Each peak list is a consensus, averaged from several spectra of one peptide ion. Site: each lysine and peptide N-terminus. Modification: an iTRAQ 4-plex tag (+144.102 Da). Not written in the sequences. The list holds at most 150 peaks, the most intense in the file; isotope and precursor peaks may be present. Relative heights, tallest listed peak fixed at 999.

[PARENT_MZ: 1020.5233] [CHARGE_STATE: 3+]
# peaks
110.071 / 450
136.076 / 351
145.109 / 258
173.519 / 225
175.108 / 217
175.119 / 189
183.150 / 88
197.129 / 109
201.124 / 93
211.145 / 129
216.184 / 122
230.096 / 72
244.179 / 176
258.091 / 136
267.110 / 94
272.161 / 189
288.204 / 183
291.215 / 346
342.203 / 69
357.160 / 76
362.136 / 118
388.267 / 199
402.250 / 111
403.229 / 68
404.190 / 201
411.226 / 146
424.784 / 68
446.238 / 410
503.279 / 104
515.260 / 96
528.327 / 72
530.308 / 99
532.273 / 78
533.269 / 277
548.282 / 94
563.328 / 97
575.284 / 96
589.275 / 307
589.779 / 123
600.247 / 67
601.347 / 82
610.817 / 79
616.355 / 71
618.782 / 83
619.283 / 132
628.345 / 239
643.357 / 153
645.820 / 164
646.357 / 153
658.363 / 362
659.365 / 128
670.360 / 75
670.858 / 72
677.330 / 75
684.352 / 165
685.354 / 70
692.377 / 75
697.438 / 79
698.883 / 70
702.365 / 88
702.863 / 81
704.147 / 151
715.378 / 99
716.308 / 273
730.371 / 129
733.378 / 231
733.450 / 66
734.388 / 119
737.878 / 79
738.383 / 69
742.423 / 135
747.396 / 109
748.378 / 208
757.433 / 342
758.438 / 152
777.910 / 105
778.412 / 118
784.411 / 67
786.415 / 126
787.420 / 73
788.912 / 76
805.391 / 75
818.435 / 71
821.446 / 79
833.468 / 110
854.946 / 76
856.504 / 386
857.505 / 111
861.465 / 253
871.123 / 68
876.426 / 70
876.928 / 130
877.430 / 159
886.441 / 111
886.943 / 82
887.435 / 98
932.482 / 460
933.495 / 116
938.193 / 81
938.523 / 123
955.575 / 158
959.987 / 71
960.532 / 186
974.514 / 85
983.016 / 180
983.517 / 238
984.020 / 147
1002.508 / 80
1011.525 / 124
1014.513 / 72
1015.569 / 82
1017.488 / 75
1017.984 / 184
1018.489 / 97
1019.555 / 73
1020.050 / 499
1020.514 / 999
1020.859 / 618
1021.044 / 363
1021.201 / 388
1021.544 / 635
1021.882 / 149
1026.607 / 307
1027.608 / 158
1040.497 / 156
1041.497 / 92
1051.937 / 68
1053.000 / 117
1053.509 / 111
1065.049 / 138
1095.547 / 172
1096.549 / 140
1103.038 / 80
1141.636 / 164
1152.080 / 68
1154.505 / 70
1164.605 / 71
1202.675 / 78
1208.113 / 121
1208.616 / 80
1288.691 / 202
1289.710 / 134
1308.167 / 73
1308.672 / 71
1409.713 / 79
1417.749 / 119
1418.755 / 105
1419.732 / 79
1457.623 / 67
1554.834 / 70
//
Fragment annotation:
1020.514,precursor 3+
1021.544,precursor 3+ 13C3
1020.859,precursor 3+ 13C
932.482,b8
110.071,Imm-H
446.238,b3
1021.201,precursor 3+ 13C2
856.504,y10
658.363,y8
136.076,Imm-Y
757.433,y9
1026.607,y12
533.269,b4
145.109,tag ion
628.345,b5-H2O
983.517,y20 2+ 13C
733.378,b6
1288.691,y14
175.119,y1
272.161,int(ISA)
288.204,y2
983.016,y20 2+
244.179,b1
1095.547,b9
1141.636,y13
877.430,b15-H2O 2+
1027.608,y12 13C
955.575,y11
646.357,b5
758.438,y9 13C
984.020,y20 2+ 13C2
411.226,int(PVVD)
1096.549,b9 13C
1289.710,y14 13C
659.365,y8 13C
786.415,b7-H2O
216.184,a1
734.388,b6 13C
1417.749,y15
778.412,y16 2+ 13C
1053.000,b18 2+
933.495,b8 13C
857.505,y10 13C
886.441,b15 2+
1053.509,b18 2+ 13C
197.129,int(PV)
777.910,y16 2+
1418.755,y15 13C
715.378,b6-H2O
530.308,y6
887.435,b15 2+ 13C2
515.260,b4-H2O
267.110,int(HE)
548.282,int(PVVDH)
201.124,int(SI)
974.514,y20-NH3 2+
886.943,b15 2+ 13C
601.347,y7
677.330,int(PVVDHE)
1017.488,b17 2+
787.420,b7-H2O 13C
1014.513,precursor-H2O 3+
1152.080,b20 2+
Candidate: VSDSISAQYPVVDHEFDAVVVGAGGAGLR
Confidence: 99%
Elemental formula: C132[13C]3H211N36[15N]O44; Calculated monoisotopic mass: 3058.5482 Da; Explained intensity: 55%

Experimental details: The sample originates from Plasmodium falciparum. The spectra were recorded with HCD fragmentation.